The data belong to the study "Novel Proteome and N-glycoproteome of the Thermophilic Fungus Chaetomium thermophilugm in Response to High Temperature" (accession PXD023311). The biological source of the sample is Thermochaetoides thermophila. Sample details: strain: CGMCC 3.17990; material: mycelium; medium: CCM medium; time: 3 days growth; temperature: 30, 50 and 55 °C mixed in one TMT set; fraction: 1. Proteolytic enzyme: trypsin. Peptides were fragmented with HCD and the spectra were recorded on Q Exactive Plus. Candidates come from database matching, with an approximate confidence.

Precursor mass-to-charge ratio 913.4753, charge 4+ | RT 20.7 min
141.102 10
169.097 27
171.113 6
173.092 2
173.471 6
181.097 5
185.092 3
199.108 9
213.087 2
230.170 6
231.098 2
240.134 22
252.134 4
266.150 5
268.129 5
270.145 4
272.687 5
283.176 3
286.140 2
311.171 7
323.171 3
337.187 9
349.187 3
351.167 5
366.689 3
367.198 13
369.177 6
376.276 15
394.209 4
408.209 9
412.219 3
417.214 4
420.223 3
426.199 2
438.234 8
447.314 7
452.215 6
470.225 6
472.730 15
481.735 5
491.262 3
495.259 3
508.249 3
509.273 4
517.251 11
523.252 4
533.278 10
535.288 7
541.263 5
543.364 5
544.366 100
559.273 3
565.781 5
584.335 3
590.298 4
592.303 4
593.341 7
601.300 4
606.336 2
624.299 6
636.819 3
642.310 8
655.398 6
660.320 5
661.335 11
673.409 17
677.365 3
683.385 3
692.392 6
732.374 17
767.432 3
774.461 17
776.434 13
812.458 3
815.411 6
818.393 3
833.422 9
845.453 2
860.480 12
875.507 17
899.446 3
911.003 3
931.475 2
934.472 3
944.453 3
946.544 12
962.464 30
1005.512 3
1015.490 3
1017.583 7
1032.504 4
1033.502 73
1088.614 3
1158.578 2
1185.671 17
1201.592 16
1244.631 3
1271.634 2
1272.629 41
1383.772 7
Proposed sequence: (tmt)-STDGAATEAPAAPTSTTATPAPAPTPAAATTEPAK(tmt) (confident)
Chemical formula: C151[13C]8H258N38[15N]2O57
Calculated monoisotopic mass: 3649.8729 Da
Precursor error: -0.2 ppm
Backbone bonds with an ion: 23 of 34
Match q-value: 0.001
Peak identities:
376.276	y1
447.314	y2
544.366	y3
272.687	y3^2+
673.409	y4
774.461	y5
875.507	y6
946.544	y7
1017.583	y8
1088.614	y9
1185.671	y10
593.341	y10^2+
1383.772	y12
692.392	y12^2+
776.434	y14^2+
860.480	y16^2+
911.003	y17^2+
533.278	b3
590.298	b4
661.335	b5
732.374	b6
833.422	b7
962.464	b8
1033.502	b9
1201.592	b11
1272.629	b12
655.398	y4-H2O
584.335	y10-H2O^2+
683.385	y12-H2O^2+
767.432	y14-H2O^2+
815.411	b7-H2O
944.453	b8-H2O
1015.490	b9-H2O
934.472	a8
1005.512	a9
1244.631	a12
141.102	AP-CO internal
169.097	AP internal
171.113	PT-CO internal
173.092	AT internal
181.097	PT-H2O internal
199.108	PT internal
213.087	TE-H2O internal
231.098	TE internal
240.134	APA internal
252.134	APT-H2O internal
266.150	PAP internal
268.129	PTS-H2O internal
270.145	APT internal
286.140	PTS internal
311.171	APAA internal
337.187	PAAP internal
367.198	TPAP internal
369.177	EAPA internal
412.219	PAAAT internal
438.234	PAAPT internal
509.273	PTPAAA internal
535.288	PAPAPT internal
559.273	PTSTTA internal
230.170	whole tag